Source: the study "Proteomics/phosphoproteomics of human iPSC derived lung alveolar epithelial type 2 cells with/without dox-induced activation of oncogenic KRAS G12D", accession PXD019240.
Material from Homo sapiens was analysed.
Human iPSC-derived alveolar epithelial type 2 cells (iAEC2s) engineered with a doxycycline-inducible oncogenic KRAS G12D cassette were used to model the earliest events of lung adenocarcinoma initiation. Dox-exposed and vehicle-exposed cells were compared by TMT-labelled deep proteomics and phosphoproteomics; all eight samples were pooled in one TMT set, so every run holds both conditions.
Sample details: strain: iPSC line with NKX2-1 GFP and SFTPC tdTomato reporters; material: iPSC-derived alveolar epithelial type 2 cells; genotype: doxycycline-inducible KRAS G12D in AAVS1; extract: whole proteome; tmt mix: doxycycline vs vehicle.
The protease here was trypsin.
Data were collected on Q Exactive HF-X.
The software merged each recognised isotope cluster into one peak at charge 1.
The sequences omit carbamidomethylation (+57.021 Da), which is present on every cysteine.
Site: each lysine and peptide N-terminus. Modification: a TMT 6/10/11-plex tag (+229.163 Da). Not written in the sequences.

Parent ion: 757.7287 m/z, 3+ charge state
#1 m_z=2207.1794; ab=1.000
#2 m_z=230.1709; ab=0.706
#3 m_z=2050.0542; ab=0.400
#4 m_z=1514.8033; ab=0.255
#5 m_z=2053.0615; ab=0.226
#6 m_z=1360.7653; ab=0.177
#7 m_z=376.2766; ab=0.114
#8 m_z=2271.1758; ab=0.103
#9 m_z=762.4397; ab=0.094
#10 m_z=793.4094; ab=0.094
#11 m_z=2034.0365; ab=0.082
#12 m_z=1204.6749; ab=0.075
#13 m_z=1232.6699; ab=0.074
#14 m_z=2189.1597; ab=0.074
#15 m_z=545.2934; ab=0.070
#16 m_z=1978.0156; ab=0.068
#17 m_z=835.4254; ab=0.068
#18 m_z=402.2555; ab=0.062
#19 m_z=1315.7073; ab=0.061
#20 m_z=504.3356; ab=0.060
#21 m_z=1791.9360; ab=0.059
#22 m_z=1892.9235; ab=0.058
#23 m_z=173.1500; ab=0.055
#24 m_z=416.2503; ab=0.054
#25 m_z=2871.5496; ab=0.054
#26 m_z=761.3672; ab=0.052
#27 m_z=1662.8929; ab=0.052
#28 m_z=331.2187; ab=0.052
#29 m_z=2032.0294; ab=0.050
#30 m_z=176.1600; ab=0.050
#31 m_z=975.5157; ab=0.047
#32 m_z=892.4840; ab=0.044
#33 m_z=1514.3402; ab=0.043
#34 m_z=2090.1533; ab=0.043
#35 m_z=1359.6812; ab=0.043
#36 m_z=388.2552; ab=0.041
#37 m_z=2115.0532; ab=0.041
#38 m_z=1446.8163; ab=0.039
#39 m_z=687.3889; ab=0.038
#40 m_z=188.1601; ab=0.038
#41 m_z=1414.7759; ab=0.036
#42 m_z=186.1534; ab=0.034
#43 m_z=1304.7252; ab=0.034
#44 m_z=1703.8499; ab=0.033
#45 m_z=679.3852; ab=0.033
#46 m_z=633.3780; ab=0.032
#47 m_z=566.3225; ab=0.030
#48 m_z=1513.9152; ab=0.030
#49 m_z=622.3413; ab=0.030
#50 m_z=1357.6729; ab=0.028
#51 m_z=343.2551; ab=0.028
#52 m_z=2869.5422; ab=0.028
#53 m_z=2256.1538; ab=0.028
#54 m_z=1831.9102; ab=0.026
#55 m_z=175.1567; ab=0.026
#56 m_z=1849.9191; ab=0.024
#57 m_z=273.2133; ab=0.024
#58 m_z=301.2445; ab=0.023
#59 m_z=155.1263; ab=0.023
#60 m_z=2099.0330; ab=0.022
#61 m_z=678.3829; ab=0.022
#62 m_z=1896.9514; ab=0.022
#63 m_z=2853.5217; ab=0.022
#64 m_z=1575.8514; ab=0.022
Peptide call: WESENKM[Oxidation]VCEQK
Estimated confidence: strong, 90%
Modified residues: oxidation on M7
Molecular formula: C89[13C]12H162N21[15N]3O30S2
Calculated mass: 2270.1644 Da
Error: -0.0 ppm
Explained intensity: 35%
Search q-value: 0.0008
From protein: Cellular retinoic acid-binding protein 2 (CRABP2, P29373)
Location: 88-99
Order taken from the database: S3-E4, N5-K6
Interpreted peaks: 230.1709 whole tag, 376.2766 y1, 388.2552 a1, 416.2503 b1, 504.3356 y2, 545.2934 b2, 633.3780 y3, 761.3672 b4, 793.4094 y4, 892.4840 y5, 975.5157 y6-CH4SO, 1204.6749 a6, 1232.6699 b6, 1315.7073 b7-CH4SO, 1414.7759 b8-CH4SO, 1446.8163 y8-CH4SO, 1575.8514 y9-CH4SO, 1662.8929 y10-CH4SO, 1703.8499 b10-CH4SO, 1791.9360 y11-CH4SO, 1831.9102 b11-CH4SO, 2271.1758 parent